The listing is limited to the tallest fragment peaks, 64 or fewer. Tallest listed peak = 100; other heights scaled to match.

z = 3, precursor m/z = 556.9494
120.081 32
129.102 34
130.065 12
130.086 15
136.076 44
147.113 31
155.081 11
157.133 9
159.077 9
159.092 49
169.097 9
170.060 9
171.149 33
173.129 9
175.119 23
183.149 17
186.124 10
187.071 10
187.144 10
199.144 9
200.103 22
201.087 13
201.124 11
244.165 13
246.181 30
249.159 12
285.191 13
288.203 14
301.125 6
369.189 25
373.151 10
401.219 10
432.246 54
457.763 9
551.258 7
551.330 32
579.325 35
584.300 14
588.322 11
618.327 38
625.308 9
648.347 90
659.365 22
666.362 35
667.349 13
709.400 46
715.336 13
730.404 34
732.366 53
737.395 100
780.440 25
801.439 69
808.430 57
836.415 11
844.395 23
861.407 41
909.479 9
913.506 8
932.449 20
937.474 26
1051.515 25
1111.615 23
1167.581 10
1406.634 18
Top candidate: (-17.03)-QTRPISAAENWGEVK, 0.99
Modifications: cyclisation to pyroglutamate on the N-terminus | Chemical formula: C73H113N21O24 | Monoisotopic mass: 1667.8267 Da | Precursor mass error: -0.2 ppm | Protein match: amidase (SMACR_01628, A0A8S8ZWM5) | Position in protein: 415-429 | Taxon: Sordaria macrospora | Observed mass: 1667.826 Da
Fragment assignments:
737.395	b7
648.347	b6-18
808.430	b8
432.246	y4
732.366	y6
159.092	imm(W)
709.400	a7
861.407	y7
618.327	y5
579.325	b5
666.362	b6
129.102	y1-18
551.330	a5
147.113	y1
246.181	y2
937.474	b9
369.189	b3
780.440	a8
1051.515	b10
932.449	y8
1406.634	b13-17
130.086	y1-17
201.087	int. AE
715.336	y6-17
201.124	int. IS
187.071	int. GE
373.151	int. WGE
909.479	a9
159.077	int. SA
173.129	int. IS-28

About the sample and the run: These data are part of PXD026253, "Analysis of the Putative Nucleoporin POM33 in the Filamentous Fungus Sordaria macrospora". Sample organism: Sordaria macrospora. Conditions of this sample: material: mycelium; medium: biomalt maize medium (BMM), liquid; time: 3 days growth; extract: anti-TagRFP-T pulldown, in-gel tryptic digest. The peptides result from digestion with trypsin. The spectra were recorded on Q Exactive HF. The peak lists were processed by MaxQuant, which moves fragments of known charge to their 1+ m/z.